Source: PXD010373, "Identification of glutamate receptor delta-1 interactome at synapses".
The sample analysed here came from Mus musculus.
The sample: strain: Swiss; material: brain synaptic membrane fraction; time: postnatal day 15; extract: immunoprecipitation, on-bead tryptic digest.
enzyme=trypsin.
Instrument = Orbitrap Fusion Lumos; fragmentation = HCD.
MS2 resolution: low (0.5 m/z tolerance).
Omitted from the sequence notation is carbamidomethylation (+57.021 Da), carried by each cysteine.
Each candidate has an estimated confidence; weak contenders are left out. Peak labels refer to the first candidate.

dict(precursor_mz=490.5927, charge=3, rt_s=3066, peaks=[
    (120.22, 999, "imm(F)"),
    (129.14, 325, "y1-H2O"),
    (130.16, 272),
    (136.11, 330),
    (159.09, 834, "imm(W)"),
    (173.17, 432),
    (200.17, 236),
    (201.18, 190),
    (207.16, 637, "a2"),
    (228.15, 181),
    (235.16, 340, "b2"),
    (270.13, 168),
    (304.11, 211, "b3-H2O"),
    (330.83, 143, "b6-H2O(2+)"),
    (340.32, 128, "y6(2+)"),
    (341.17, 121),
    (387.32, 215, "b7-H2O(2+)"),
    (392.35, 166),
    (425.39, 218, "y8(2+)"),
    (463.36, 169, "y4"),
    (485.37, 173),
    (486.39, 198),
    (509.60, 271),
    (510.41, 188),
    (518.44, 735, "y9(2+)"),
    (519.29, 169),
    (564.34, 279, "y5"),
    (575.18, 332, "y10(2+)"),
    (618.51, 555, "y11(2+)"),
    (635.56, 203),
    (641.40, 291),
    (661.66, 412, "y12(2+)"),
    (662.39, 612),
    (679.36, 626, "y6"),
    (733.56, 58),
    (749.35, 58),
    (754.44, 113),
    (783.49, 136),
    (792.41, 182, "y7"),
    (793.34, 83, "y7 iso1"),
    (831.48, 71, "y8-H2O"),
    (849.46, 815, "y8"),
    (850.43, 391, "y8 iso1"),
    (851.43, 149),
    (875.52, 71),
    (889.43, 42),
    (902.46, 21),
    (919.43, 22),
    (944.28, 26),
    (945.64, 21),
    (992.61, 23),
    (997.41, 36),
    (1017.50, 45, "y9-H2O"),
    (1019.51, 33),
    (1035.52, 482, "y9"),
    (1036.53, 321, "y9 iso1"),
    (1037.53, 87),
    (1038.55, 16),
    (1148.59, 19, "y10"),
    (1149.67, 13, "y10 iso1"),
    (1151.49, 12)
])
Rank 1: FSSLWGLDTTSKK (99%)
Modifications: none | Chemical formula: C67H104N16O21 | Calculated mass: 1468.7562 Da | Precursor error: +0.1 ppm | Share of listed intensity explained: 65% | Bonds covered: 9 of 12 | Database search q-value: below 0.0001 | Protein: Rho guanine nucleotide exchange factor TIAM1 (Tiam1, Q60610) | Residues: 693-705 | Observed mass: 1468.756 Da | Order taken from the database: T10-K13